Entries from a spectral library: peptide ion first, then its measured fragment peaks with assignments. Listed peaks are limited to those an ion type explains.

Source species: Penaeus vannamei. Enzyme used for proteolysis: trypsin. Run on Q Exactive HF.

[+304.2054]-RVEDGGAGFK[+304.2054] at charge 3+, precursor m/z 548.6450
102.055|10 "imm(E)" / 305.207|47 "tag ion" / 392.240|21 "y5^2" / 402.725|31 "b4^2" / 451.312|100 "y1"
459.745|14 "b6^2" / 495.266|18 "b7^2" / 523.775|22 "b8^2" / 804.445|12 "b4" / 1046.547|12 "b8"
Confidence: 0.98

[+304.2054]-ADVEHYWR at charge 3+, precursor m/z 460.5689
102.055|20 "imm(E)" / 110.072|73 "imm(H)" / 136.076|17 "imm(Y)" / 175.119|31 "y1" / 201.125|6 "int(VE-CO)"
229.119|5 "int(VE)" / 249.098|8 "int(EH-H2O)" / 267.109|6 "int(EH)" / 331.164|29 "y4^2" / 344.170|7 "y2-NH3"
361.198|20 "y2" / 376.244|31 "b1" / 386.681|7 "y5-H2O^2" / 428.726|7 "b5^2" / 491.271|100 "b2"
507.235|12 "y3-NH3" / 524.262|52 "y3" / 562.347|7 "a3" / 590.340|20 "b3" / 661.321|35 "y4"
691.388|5 "a4" / 719.384|20 "b4" / 772.357|6 "y5-H2O" / 790.367|13 "y5"
Confidence: 0.90

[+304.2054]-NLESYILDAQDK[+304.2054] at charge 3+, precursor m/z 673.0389
101.071|12 "imm(Q)" / 102.055|12 "imm(E)" / 136.076|100 "imm(Y)" / 338.698|11 "y3-H2O^2" / 342.204|10 "int(ILD)"
419.250|24 "b1" / 451.315|77 "y1" / 532.339|18 "b2" / 566.344|37 "y2" / 661.381|24 "b3"
677.377|13 "y3-NH3" / 694.401|16 "y3" / 730.399|38 "b4-H2O" / 748.419|43 "b4" / 765.444|13 "y4"
880.467|18 "y5" / 893.458|20 "b5-H2O" / 911.474|54 "b5" / 993.559|10 "y6" / 1024.559|29 "b6"
Confidence: 0.99

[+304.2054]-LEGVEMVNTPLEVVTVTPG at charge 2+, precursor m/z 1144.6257
173.092|57 "y2" / 274.140|26 "y3" / 302.172|13 "int(TVT)" / 340.186|100 "int(PLE)" / 418.290|26 "b1"
439.255|30 "int(PLEV)" / 547.334|18 "b2" / 604.356|9 "b3" / 703.423|23 "b4" / 832.467|31 "b5"
963.509|40 "b6" / 1062.574|52 "b7" / 1176.617|37 "b8" / 1259.660|21 "b9-H2O" / 1277.665|73 "b9"
1616.846|7 "b12"
Confidence: 0.99

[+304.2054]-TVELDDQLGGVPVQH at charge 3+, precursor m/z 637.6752
101.071|18 "imm(Q)" / 102.055|14 "imm(E)" / 110.072|30 "imm(H)" / 156.077|34 "y1" / 228.135|9 "int(LGG)"
266.125|18 "y2-H2O" / 267.108|35 "y2-NH3" / 284.134|25 "y2" / 305.209|40 "tag ion" / 325.187|49 "int(PVQ)"
344.143|10 "int(LDD)" / 406.257|25 "b1" / 480.256|100 "y4" / 487.316|9 "b2-H2O" / 505.327|38 "b2"
634.369|76 "b3" / 693.367|40 "y7" / 747.455|23 "b4" / 862.480|29 "b5" / 977.508|27 "b6"
1105.565|28 "b7"
Confidence: 0.99

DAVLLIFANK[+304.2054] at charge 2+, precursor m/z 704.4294
187.071|31 "b2" / 286.140|100 "b3" / 399.223|65 "b4" / 451.313|66 "y1" / 512.308|25 "b5"
565.359|30 "y2" / 636.398|30 "y3" / 783.464|47 "y4" / 896.548|22 "y5" / 1009.635|9 "y6"
Confidence: 0.99